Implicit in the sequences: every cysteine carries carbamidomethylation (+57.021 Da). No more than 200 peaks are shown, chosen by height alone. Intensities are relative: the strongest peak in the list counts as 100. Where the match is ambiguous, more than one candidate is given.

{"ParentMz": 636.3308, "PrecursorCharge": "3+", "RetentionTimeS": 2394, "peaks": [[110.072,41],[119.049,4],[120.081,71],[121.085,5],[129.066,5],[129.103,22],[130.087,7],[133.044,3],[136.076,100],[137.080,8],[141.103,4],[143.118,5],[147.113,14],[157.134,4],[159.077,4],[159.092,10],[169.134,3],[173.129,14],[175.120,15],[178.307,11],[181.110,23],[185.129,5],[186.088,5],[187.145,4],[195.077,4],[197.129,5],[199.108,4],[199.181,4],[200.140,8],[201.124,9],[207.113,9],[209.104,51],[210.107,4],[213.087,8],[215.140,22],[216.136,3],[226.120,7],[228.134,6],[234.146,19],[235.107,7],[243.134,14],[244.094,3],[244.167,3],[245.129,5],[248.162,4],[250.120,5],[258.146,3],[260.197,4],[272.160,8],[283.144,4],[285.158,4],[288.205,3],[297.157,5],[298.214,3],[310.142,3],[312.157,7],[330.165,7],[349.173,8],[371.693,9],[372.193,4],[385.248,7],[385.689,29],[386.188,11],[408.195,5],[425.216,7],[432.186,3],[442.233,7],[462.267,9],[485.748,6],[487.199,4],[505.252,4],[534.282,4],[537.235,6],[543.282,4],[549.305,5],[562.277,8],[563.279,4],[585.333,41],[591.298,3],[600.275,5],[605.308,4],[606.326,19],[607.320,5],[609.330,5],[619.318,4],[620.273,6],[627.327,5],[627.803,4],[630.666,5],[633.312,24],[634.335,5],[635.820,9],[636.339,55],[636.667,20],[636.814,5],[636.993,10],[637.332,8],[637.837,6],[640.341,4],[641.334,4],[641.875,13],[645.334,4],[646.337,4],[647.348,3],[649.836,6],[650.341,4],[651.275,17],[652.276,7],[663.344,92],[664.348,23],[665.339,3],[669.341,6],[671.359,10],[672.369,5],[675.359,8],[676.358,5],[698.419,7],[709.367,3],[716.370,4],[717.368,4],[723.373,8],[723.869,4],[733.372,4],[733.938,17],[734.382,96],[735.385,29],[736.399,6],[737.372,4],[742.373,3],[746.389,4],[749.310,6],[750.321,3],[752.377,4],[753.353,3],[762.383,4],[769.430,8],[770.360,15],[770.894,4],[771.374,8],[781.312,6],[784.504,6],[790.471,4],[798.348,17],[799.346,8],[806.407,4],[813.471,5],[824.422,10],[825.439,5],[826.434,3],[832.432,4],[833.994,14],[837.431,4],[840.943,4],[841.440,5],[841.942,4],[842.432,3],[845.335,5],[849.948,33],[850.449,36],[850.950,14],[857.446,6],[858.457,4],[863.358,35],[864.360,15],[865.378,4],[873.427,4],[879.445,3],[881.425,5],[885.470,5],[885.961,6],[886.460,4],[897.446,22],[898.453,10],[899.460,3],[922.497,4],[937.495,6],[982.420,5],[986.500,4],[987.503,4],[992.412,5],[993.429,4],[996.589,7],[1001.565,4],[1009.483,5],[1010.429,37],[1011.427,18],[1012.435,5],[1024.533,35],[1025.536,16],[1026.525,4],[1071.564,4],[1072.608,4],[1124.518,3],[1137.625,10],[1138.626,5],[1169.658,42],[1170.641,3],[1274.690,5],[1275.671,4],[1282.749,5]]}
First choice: HAPQAQHISLTNFLDSK
Confidence in the match: confident
Modifications: none | Precursor mass error: +0.5 ppm | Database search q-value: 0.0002 | Observed mass: 1905.971 Da
Fragment annotation:
147.113: y1
234.146: y2
349.173: y3
609.330: y5
723.373: y6
824.422: y7
937.495: y8
1024.533: y9
1137.625: y10
1274.690: y11
849.948: y15++
885.470: y16++
209.104: b2
505.252: b5
633.312: b6
385.689: b7++
442.233: b8++
485.748: b9++
649.836: b12++
837.431: b15++
129.103: y1-H2O
130.087: y1-NH3
216.136: y2-H2O
806.407: y7-H2O
840.943: y15-H2O++
841.440: y15-NH3++
753.353: b7-NH3
181.110: a2
630.666: precursor-NH3+++
297.157: int. APQ
425.216: int. PQAQ
562.277: int. PQAQH
675.359: int. PQAQHI
110.072: immonium H
120.081: immonium F
121.085: immonium F 13C
210.107: b2 13C
386.188: b7++ 13C
563.279: int. PQAQH 13C
650.341: b12++ 13C
676.358: int. PQAQHI 13C
841.942: y15-NH3++ 13C
850.449: y15++ 13C
850.950: y15++ 13C2
1025.536: y9 13C
1138.626: y10 13C
Looks chimeric with: LESIALLPAGDKGPLSVTK/3 at m/z 637.04, with b2 243.134, y2 248.162, b3 330.165, y10 1001.565, y11 1072.608, y12 1169.658, y13 1282.749

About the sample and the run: Peptides were produced with trypsin as the protease. These are HCD spectra acquired on Orbitrap Fusion Lumos.